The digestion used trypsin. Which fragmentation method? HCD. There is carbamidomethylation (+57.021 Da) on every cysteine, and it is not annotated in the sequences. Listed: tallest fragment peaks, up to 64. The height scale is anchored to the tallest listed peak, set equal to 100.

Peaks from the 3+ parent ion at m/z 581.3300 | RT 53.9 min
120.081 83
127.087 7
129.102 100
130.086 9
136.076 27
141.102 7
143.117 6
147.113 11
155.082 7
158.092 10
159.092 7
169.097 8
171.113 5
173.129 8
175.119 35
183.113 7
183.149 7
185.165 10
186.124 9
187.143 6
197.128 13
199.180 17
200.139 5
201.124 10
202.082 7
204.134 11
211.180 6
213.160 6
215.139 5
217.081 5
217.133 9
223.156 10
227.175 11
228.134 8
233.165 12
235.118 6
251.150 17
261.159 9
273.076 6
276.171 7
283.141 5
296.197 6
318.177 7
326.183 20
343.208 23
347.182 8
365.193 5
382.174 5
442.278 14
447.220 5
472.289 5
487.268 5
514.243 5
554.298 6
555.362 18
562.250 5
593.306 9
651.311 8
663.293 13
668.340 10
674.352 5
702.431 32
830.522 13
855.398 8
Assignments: 175.119 is y1 +R | 343.208 is y3 +PA | 442.278 is y4 +V | 555.362 is y5 +L | 702.431 is y6 +F | 830.522 is y7 +K | 554.298 is b5 | 668.340 is b6 +N | 158.092 is y1-NH3 | 326.183 is y3-NH3 | 651.311 is b6-NH3 | 197.128 is a2 | 487.268 is internal NPFK | 120.081 is imm. F
Sequences that fit:
1. [-17.0265]-QLKSNNPFKFLVPAR, 0.99
Mods: cyclisation to pyroglutamate on the N-terminus; Formula: C82H128N22O20; Precursor mass error: +0.4 ppm; Matched intensity: 37%; Neutral mass: 1740.968 Da
Likely also present: HLNLDFDLITDENGK/3 at m/z 581.96, with 147.113 is y1 | 204.134 is y2 | 251.150 is b2 | 318.177 is y3 | 365.193 is b3 | 447.220 is y4 | 562.250 is y5 | 593.306 is b5 | 663.293 is y6 | 855.398 is b7